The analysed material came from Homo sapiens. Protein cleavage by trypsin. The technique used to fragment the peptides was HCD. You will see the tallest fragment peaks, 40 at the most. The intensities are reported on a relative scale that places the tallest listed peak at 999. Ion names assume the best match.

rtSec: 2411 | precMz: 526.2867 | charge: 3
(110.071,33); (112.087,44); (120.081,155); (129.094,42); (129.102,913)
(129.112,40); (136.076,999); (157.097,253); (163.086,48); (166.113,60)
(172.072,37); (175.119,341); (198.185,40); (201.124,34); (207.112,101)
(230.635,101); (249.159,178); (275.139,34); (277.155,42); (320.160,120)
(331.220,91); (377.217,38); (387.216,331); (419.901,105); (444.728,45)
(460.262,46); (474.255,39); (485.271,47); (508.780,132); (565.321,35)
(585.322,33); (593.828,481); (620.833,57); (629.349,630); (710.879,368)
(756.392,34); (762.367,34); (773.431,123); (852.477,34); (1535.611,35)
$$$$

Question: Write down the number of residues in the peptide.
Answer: The peptide has 13 residues.

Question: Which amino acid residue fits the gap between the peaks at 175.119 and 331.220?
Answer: For a gap of 156.101, the match is arginine (R), with residue mass 156.101.

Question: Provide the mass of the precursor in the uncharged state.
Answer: Computed: 1575.838 Da. Method: (m/z − 1.00728) × 3.

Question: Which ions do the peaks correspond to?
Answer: Imm-R-17 (112.087), a1 (129.102), Imm-R (129.112), Imm-Y (136.076), b1 (157.097), y2^2 (166.113), y1 (175.119), y3^2 (230.635), b2 (320.160), y2 (331.220), y6^2 (387.216), y11^3 (419.901), y7^2 (444.728), y3 (460.262), y12^3 (474.255), y8^2 (508.780), y9^2 (565.321), y10-17^2 (585.322), y10^2 (593.828), y11-17^2 (620.833), y11^2 (629.349), y12^2 (710.879), y6-17 (756.392), y6 (773.431)

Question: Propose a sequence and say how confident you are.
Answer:
#1 [Carbamyl]-LYAGLKDLAEERR (0.99)